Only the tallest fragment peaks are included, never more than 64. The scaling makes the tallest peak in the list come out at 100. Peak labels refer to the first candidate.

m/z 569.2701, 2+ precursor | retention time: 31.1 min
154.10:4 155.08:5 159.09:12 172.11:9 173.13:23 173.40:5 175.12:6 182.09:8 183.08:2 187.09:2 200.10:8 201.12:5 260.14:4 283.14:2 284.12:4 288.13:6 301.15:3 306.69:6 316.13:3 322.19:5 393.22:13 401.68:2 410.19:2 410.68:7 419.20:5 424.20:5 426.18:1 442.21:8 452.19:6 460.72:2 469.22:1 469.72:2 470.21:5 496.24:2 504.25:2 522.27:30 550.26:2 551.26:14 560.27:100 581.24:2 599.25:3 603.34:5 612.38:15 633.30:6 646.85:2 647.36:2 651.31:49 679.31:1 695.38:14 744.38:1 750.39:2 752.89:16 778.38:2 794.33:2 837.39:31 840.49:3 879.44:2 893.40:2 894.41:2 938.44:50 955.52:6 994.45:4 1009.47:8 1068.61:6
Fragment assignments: y(1) 175.12; y(2) 322.19; y(3) 393.22; y(4) 522.27; y(5) 651.31; y(6) 837.39; y(6)^2 419.20; y(7) 938.44; y(7)^2 469.72; y(8) 1009.47; b(2) 200.10; b(3) 301.15; y(4)-H2O 504.25; y(5)-H2O 633.30; y(6)-H2O^2 410.19; y(6)-NH3^2 410.68; y(7)-H2O^2 460.72; y(8)-H2O^2 496.24; b(2)-H2O 182.09; b(2)-NH3 183.08; b(3)-H2O 283.14; b(3)-NH3 284.12; b(4)-H2O 469.22; b(4)-NH3 470.21; b(5)-NH3 599.25; a(2) 172.11; precursor-H2O^2 560.27; int. TW-CO 260.14; int. TW 288.13; int. WE 316.13; W immonium 159.09
First choice: QATWEEAFR - 0.99
Modified residues: none | Chemical formula: C51H72N14O16 | Bond coverage: 8 of 8 | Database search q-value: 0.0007 | From protein: Putative formate dehydrogenase (FEAC_13830, A0A0D8FUU6) | Location: 328-336 | Species: Ferrimicrobium acidiphilum | Neutral mass: 1136.526 Da | Order taken from the database: none
Apparently also in the isolation window: TVDPSHLDEVPQIVR/3 at m/z 568.97, with b(2) 201.12; y(5) 612.38; y(7) 840.49; y(8) 955.52; b(9) 994.45; y(9) 1068.61

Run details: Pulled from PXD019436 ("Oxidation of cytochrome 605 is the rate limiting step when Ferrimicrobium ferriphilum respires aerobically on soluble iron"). Species sampled: Ferrimicrobium acidiphilum DSM 19497. The proteins had been digested by trypsin. The spectra come from Orbitrap Fusion, and fragmentation was by HCD.